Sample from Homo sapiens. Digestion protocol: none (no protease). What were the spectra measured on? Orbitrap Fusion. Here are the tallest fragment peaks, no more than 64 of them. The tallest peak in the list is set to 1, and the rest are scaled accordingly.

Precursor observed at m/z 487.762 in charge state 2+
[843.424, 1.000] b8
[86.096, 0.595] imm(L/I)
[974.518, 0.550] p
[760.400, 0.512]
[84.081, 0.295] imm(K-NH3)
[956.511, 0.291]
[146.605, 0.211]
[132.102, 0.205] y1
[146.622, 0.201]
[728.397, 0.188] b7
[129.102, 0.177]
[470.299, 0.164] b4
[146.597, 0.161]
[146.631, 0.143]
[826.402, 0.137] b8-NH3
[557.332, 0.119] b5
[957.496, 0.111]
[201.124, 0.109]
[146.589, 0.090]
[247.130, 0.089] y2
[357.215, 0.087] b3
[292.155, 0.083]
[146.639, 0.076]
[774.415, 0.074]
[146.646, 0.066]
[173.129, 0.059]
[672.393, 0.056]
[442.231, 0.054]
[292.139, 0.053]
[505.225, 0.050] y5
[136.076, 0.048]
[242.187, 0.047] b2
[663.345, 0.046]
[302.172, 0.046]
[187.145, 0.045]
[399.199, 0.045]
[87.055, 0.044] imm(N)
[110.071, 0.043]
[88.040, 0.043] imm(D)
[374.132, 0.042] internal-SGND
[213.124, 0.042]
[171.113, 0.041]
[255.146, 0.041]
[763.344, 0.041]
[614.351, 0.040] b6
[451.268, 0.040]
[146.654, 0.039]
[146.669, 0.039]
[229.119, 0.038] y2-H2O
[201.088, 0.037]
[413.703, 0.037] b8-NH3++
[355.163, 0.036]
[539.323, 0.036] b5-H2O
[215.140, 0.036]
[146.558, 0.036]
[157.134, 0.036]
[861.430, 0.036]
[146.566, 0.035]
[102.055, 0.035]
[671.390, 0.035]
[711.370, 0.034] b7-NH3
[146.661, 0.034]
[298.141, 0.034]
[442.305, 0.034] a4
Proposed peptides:
1) KLDLSGNDL (prob. 0.99)
Theoretical neutral mass: 973.5080 Da; Intensity explained: 53%; Backbone bonds with an ion: 7 of 8; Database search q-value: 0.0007; Protein's organism: Homo sapiens; Residues the ladder does not order: K1-L2